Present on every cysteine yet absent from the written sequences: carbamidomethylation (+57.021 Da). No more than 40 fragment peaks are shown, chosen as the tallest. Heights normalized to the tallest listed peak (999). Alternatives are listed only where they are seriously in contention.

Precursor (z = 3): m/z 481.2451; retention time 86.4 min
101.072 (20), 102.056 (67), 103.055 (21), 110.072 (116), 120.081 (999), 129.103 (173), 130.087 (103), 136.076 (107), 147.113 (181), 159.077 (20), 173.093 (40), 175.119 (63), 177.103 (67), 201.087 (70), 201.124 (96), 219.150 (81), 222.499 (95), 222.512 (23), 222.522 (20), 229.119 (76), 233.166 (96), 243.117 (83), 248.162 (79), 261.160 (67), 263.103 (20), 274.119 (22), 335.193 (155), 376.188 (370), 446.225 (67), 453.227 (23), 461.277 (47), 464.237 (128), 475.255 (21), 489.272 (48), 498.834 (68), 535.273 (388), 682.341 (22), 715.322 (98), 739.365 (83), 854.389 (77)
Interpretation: LFDLVDGFAESTK
Estimated probability: 0.99
PTMs: none | Calculated mass: 1440.7137 Da | Intensity explained: 79% | Bonds covered: 11 of 12 | Organism: Homo sapiens | Observed mass: 1440.713 Da | Residues the ladder does not order: L1-F2
Ions assigned:
101.072 20 unknown
102.056 67 Imm-E
103.055 21 unknown
110.072 116 unknown
120.081 999 Imm-F
129.103 173 y1-H2O
130.087 103 y1-NH3
136.076 107 unknown
147.113 181 y1
159.077 20 unknown
173.093 40 int(AE-CO)
175.119 63 unknown
177.103 67 unknown
201.087 70 int(AE)
201.124 96 int(DL-CO)
219.150 81 unknown
222.499 95 unknown
222.512 23 unknown
222.522 20 unknown
229.119 76 int(DL)
233.166 96 a2
243.117 83 unknown
248.162 79 y2
261.160 67 b2
263.103 20 int(FD)
274.119 22 unknown
335.193 155 y3
376.188 370 b3
446.225 67 y4-H2O
453.227 23 unknown
461.277 47 a4
464.237 128 y4
475.255 21 int(FDLV)
489.272 48 b4
498.834 68 unknown
535.273 388 y5
682.341 22 y6
715.322 98 unknown
739.365 83 y7
854.389 77 y8

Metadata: Taxonomy: Homo sapiens. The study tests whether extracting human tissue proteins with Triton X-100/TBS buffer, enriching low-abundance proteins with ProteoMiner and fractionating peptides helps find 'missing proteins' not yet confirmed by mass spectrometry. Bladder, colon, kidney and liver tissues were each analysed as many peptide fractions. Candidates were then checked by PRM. Sample details: material: kidney tissue; method: LC-MS/MS, Q Exactive HF. The digestion used trypsin. Fragmentation type: HCD.